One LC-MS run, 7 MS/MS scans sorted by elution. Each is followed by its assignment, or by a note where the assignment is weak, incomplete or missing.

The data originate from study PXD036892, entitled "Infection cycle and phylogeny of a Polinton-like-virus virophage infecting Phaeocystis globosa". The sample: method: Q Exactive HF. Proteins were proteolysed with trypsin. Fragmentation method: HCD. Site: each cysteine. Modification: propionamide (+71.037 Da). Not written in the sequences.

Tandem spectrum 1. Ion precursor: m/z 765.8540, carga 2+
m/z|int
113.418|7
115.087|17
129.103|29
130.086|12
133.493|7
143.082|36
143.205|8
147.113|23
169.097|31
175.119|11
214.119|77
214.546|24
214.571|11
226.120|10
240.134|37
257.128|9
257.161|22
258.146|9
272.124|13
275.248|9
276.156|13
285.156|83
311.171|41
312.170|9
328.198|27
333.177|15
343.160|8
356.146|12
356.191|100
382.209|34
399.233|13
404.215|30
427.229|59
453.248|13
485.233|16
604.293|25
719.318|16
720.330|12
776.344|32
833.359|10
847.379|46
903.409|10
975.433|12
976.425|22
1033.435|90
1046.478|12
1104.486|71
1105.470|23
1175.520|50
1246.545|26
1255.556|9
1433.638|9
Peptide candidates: unknown

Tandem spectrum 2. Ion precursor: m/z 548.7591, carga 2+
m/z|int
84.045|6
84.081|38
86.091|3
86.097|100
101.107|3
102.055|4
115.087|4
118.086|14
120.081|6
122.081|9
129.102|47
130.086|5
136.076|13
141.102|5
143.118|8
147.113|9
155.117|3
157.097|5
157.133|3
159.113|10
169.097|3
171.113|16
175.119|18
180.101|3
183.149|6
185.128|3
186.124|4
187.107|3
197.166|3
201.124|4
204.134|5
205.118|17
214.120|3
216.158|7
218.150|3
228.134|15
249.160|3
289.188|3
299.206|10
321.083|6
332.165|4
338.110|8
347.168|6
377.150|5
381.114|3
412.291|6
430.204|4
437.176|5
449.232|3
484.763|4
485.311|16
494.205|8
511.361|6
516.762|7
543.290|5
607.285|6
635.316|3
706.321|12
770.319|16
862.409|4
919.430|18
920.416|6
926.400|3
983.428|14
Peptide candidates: {"IGGVM[Dioxidation]IM[Oxidation]GDR": "90%"}
Monoisotopic mass: 1095.5053 Da; Cleavages seen: 8 of 9
Annotated peaks: y1+ (175.119), y3+ (347.168), y4+ (494.205), y5+ (607.285), y6+ (770.319), y8+ (926.400), y9+ (983.428), b2+ (171.113), b3+ (228.134), y4-CH4SO+ (430.204), y5-CH4SO+ (543.290), y6-CH4SO+ (706.321), y6-NH3++ (377.150), y8-CH4SO+ (862.409), y9-CH4SO+ (919.430), a2+ (143.118), p-CH4SO++ (516.762), int GGV (214.120), imm L/I (86.097)

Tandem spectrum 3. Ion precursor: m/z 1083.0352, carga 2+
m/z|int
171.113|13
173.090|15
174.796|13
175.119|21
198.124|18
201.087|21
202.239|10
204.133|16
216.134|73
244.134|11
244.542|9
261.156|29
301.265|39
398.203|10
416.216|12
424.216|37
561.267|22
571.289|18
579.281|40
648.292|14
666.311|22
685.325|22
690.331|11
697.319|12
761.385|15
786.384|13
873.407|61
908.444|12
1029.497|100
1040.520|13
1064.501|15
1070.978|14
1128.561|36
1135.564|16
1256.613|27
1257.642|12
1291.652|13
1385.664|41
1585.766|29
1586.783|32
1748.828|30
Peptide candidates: {"AESKYSIEQVGVSTNFYGGK selected as M+1": "99%"}
Monoisotopic mass: 2163.0484 Da; Cleavages seen: 15 of 19
Annotated peaks: y2+ (204.133), y3+ (261.156), y4+ (424.216), y5+ (571.289), y6+ (685.325), y7+ (786.384), y8+ (873.407), y10+ (1029.497), y11+ (1128.561), y12+ (1256.613), y13+ (1385.664), y15+ (1585.766), y16+ (1748.828), b2+ (201.087), b4+ (416.216), b5+ (579.281), b6+ (666.311), b8+ (908.444), b10+ (1135.564), b12+ (1291.652), b4-H2O+ (398.203), b5-H2O+ (561.267), b6-H2O+ (648.292), b7-H2O+ (761.385), a2+ (173.090), int SK-H2O (198.124), int SK (216.134), y15+ 13C (1586.783)

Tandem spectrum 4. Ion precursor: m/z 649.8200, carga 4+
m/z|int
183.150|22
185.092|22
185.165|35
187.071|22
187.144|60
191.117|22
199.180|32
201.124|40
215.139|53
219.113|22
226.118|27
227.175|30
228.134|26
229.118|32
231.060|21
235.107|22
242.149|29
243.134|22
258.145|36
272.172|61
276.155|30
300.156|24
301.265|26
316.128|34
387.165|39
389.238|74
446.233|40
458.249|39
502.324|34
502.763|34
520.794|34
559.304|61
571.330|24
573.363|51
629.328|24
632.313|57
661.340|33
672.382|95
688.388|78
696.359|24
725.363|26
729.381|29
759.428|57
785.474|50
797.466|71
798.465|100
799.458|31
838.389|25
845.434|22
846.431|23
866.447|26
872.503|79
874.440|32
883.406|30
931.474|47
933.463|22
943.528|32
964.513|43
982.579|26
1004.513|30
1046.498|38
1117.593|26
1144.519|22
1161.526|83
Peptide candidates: {"KKAEASGGFGALM[Oxidation]GIDDGDADAILEK selected as M+1": "99%"}
Monoisotopic mass: 2594.2534 Da; Cleavages seen: 15 of 25
Annotated peaks: y2+ (276.155), y3+ (389.238), y4+ (502.324), y5+ (573.363), y6+ (688.388), y7+ (759.428), y8+ (874.440), y9+ (931.474), y10+ (1046.498), y11+ (1161.526), b8+ (729.381), b10+ (933.463), b11+ (1004.513), b11++ (502.763), b12+ (1117.593), b12++ (559.304), b14++ (661.340), y2-H2O+ (258.145), int GAL (242.149), int DAI (300.156)

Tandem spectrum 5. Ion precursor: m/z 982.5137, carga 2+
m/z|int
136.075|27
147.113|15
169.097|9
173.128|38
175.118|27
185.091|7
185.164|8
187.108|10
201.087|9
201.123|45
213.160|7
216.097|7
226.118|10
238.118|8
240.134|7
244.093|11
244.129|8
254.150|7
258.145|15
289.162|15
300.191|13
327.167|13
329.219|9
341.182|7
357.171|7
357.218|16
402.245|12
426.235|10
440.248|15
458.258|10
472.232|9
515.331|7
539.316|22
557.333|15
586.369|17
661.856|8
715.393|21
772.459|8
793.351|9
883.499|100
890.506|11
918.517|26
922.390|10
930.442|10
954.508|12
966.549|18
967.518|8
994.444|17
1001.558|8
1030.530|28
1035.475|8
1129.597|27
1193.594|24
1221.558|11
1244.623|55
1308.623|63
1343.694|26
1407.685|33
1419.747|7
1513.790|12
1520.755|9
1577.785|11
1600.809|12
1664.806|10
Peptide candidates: {"TVVSGLVDFM[Dioxidation]PAEALINR": "90%"}
Monoisotopic mass: 1963.0085 Da; Cleavages seen: 13 of 17
Annotated peaks: y1+ (175.118), y2+ (289.162), y3+ (402.245), y4+ (515.331), y5+ (586.369), y8+ (883.499), y10+ (1193.594), y11+ (1308.623), y12+ (1407.685), y13+ (1520.755), y14+ (1577.785), y15+ (1664.806), b2+ (201.123), b3+ (300.191), b6+ (557.333), b5-H2O+ (426.235), b6-H2O+ (539.316), a2+ (173.128), int PA (169.097), int LV-CO (185.164), int VS (187.108), int AE (201.087), int LV (213.160), int VSG-H2O (226.118), int SGL-H2O (240.134), int VSG (244.129), int SGL (258.145)

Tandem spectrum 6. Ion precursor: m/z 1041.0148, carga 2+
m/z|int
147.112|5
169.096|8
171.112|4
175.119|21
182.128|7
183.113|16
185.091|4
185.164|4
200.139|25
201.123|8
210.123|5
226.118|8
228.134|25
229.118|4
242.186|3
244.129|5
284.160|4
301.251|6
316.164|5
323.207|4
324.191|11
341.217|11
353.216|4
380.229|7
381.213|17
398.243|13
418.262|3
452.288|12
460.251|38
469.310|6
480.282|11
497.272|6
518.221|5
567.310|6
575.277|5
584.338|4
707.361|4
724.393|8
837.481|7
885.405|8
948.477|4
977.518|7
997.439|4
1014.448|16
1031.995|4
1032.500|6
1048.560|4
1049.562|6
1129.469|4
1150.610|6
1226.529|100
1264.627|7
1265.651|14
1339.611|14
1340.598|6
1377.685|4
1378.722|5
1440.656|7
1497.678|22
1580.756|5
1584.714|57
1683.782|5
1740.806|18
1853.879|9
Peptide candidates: no peptide assigned

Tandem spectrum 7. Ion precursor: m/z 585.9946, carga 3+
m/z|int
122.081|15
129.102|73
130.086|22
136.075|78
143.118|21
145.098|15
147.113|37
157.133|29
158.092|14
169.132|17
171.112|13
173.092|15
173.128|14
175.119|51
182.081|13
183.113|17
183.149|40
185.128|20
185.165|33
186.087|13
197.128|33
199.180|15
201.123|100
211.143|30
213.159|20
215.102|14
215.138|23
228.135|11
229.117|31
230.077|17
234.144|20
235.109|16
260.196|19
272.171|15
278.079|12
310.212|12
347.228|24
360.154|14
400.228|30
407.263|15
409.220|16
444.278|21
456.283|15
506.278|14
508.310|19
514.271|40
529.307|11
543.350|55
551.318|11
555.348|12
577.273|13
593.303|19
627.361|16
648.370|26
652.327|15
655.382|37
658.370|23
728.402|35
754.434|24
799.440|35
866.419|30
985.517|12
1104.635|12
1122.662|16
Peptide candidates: {"VDKIVIGGGM[Dioxidation]VFTFLK": "40%"}
Annotated peaks: y1+ (147.113), y2+ (260.196), y3+ (407.263), y4+ (508.310), y5+ (655.382), b2+ (215.102), b4+ (456.283), b5+ (555.348), y1-H2O+ (129.102), y1-NH3+ (130.086)